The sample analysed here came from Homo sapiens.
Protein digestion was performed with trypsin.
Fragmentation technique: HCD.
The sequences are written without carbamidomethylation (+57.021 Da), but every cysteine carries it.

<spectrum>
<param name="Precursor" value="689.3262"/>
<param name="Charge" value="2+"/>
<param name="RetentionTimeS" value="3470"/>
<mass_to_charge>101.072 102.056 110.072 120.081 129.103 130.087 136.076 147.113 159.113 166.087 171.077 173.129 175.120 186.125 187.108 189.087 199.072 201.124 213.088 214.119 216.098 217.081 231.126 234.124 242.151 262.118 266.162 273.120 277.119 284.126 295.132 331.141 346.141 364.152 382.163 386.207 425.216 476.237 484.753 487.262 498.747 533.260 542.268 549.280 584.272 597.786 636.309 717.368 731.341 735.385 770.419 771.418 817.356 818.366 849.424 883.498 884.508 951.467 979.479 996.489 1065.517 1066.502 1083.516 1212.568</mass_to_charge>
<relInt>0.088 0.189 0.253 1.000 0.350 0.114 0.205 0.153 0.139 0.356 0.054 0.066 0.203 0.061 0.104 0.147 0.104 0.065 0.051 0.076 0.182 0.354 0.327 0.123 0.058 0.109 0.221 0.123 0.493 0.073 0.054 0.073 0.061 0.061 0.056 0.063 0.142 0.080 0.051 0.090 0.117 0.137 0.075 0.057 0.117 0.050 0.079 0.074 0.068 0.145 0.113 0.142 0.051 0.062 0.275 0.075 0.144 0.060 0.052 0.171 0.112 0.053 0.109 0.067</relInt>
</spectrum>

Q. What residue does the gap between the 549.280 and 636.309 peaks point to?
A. The distance between the peaks is 87.029, which fits the residue mass of serine (S), 87.032.

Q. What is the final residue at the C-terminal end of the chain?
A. Residue: phenylalanine (F).

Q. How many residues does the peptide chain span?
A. Peptide length = 12 residues.

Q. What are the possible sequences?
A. KHPDASVNFSEF
Posterior probability: 0.99
Alternatives: none

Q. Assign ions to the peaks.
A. Imm-F at 120.081 | y2-H2O at 277.119 | y1 at 166.087 | internal SE at 217.081 | b8 at 849.424 | Imm-H at 110.072 | b2 at 266.162 | Imm-E at 102.056 | b9 at 996.489 | internal SE-CO at 189.087 | b7 at 735.385 | b8²⁺ at 425.216 | internal SV-CO at 159.113 | b10-H2O²⁺ at 533.260 | internal NF-CO at 234.124 | internal PDASVN at 584.272 | b9²⁺ at 498.747 | b10-H2O at 1065.517 | internal NF at 262.118 | b10 at 1083.516 | internal SV at 187.108 | internal SE-H2O at 199.072 | b6 at 636.309 | internal VN at 214.119 | b10²⁺ at 542.268 | b7-H2O at 717.368 | internal PDA at 284.126 | b11 at 1212.568 | y3-H2O at 364.152 | internal VN-CO at 186.125 | b5 at 549.280 | y3 at 382.163 | y2 at 295.132 | b10-NH3 at 1066.502 | b9-NH3 at 979.479 | internal PD at 213.088 | b11-H2O²⁺ at 597.786

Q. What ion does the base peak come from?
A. m/z 120.081 represents Imm-F, namely the immonium ion of phenylalanine.

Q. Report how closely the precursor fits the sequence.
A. Theoretical m/z = 689.3253, thus error = +1.3 ppm.